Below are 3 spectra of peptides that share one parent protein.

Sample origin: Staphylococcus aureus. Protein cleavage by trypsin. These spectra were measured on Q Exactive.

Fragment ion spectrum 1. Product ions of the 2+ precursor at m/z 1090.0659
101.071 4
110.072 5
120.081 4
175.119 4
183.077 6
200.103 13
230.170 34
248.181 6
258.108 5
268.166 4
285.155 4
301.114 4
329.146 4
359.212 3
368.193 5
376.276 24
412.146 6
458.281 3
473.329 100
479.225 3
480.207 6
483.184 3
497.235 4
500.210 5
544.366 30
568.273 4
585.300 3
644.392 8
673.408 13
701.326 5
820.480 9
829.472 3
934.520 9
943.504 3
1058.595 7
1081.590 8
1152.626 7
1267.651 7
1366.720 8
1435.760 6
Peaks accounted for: y1 at 376.276 | y2 at 473.329 | y3 at 544.366 | y4 at 673.408 | y5 at 820.480 | y6 at 934.520 | y7 at 1081.590 | y8 at 1152.626 | y9 at 1267.651 | y10 at 1366.720 | b2 at 200.103 | b3 at 329.146 | b5 at 500.210 | b2-17 at 183.077 | b5-17 at 483.184 | int(QE) at 258.108 | int(NGL) at 285.155 | int(ENG) at 301.114 | immonium Q at 101.071 | immonium F at 120.081 | intact tag at 230.170
Rank 1: AQENGLTVVDAFNFEAPK[+229.1629]
How sure: near certain

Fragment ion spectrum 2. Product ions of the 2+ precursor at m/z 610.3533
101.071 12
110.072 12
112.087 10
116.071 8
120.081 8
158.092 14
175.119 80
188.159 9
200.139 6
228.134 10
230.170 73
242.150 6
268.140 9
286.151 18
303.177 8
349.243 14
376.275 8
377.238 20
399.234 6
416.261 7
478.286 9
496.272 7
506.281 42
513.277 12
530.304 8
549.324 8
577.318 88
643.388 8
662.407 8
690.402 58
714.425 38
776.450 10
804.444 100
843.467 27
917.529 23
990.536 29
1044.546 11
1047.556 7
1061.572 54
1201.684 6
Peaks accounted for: y1 at 175.119 | y2 at 303.177 | y3 at 416.261 | y4 at 530.304 | y5 at 643.388 | y6 at 714.425 | y7 at 843.467 | b1 at 377.238 | b2 at 506.281 | b3 at 577.318 | b4 at 690.402 | b5 at 804.444 | b6 at 917.529 | y1-17 at 158.092 | y2-17 at 286.151 | y3-17 at 399.234 | y4-17 at 513.277 | a1 at 349.243 | a2 at 478.286 | a3 at 549.324 | a4 at 662.407 | a5 at 776.450 | int(IN-28) at 200.139 | int(IN) at 228.134 | int(LQ) at 242.150 | immonium Q at 101.071 | immonium R-17 at 112.087 | immonium F at 120.081 | intact tag at 230.170
Rank 1: [+229.1629]-FEAINLQR
How sure: near certain

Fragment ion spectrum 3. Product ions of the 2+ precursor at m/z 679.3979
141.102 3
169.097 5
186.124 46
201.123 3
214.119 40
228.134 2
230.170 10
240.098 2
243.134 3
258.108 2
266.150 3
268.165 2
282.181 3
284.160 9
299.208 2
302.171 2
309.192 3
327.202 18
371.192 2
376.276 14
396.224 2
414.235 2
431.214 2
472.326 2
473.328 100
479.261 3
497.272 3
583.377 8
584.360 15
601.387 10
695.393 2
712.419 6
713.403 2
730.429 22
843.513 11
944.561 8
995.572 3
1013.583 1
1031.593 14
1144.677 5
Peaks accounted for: y1 at 376.276 | y2 at 473.328 | y3 at 601.387 | y4 at 730.429 | y5 at 843.513 | y6 at 944.561 | y7 at 1031.593 | y8 at 1144.677 | b2 at 214.119 | b3 at 327.202 | b4 at 414.235 | y3-18 at 583.377 | y3-17 at 584.360 | y4-18 at 712.419 | y4-17 at 713.403 | y7-18 at 1013.583 | b3-18 at 309.192 | b4-18 at 396.224 | b5-18 at 497.272 | a2 at 186.124 | a3 at 299.208 | int(LS) at 201.123 | int(EQ-18) at 240.098 | int(LE) at 243.134 | int(EQ) at 258.108 | int(LST-18) at 284.160 | int(LST) at 302.171 | int(LEQ) at 371.192 | int(STLE) at 431.214 | intact tag at 230.170
Rank 1: NVLSTLEQPK[+229.1629]
How sure: near certain

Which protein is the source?
Large ribosomal subunit protein uL4 (rplD, P61058).

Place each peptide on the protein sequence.
FEAINLQR (34-41), AQENGLTVVDAFNFEAPK (118-135), NVLSTLEQPK (141-150).

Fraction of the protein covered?
covered=36; length=207 residues; coverage=17%